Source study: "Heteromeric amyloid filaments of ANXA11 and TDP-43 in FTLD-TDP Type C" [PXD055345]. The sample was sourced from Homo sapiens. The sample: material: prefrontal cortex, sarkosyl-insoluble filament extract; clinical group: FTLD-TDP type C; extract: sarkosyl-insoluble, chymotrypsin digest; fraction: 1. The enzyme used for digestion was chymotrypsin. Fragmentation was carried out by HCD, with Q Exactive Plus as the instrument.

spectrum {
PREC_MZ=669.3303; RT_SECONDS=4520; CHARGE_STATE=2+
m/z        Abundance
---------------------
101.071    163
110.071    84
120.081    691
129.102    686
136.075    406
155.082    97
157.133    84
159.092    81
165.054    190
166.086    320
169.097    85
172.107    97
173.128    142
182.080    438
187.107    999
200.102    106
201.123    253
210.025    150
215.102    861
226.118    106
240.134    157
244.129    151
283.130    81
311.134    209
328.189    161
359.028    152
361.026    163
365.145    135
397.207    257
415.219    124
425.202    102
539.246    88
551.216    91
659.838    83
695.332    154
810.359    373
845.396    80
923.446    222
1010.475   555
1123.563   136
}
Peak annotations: y1+ = 166.086 | y6+ = 695.332 | y7+ = 810.359 | y8+ = 923.446 | y9+ = 1010.475 | y10+ = 1123.563 | b2+ = 215.102 | b3+ = 328.189 | b4+ = 415.219 | b4-H2O+ = 397.207 | a2+ = 187.107 | internal IS-CO = 173.128 | internal IS = 201.123 | internal DK = 244.129 | imm(F) = 120.081
First choice: DVISIDKTGENF - firm
Chemical formula: C58H92N14O22
Monoisotopic mass: 1336.6511 Da
Mass error: -3.7 ppm
Intensity explained: 57%
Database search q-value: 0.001
From protein: Small ribosomal subunit protein eS4, X isoform (RPS4X, P62701)
Taxon: Homo sapiens
Termini: one end was not made by the enzyme
Residues whose order the peaks leave open: D1-V2, K7-N11